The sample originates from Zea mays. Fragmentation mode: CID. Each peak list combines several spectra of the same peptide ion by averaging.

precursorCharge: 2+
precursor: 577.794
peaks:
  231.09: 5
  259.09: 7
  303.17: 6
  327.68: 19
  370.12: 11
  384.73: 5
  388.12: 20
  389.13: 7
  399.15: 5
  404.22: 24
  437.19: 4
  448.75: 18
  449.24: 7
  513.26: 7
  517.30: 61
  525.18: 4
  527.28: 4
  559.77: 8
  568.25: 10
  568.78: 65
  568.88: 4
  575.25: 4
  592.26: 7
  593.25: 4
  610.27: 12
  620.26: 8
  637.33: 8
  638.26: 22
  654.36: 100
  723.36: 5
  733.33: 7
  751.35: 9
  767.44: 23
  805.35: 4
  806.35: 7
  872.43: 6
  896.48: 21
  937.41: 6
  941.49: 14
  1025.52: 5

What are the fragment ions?
231.09 a2, 259.09 b2, 303.17 y2, 327.68 y5^2+, 370.12 b3-18, 388.12 b3, 389.13 b3 iso1, 404.22 y3, 448.75 y7^2+, 449.24 y7^2+ iso1, 513.26 y8^2+, 517.30 y4, 568.78 precursor-18^2+, 610.27 a5, 620.26 b5-18, 637.33 y5-17, 638.26 b5, 654.36 y5, 723.36 a6, 733.33 b6-18, 751.35 b6, 767.44 y6, 896.48 y7, 1025.52 y8

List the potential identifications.
EEEIHITQR, almost certain

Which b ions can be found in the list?
b2, b3, b5 and b6.

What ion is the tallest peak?
Ion: y5. m/z: 654.36. Corresponds to the last 5 residues (HITQR), charge 1+.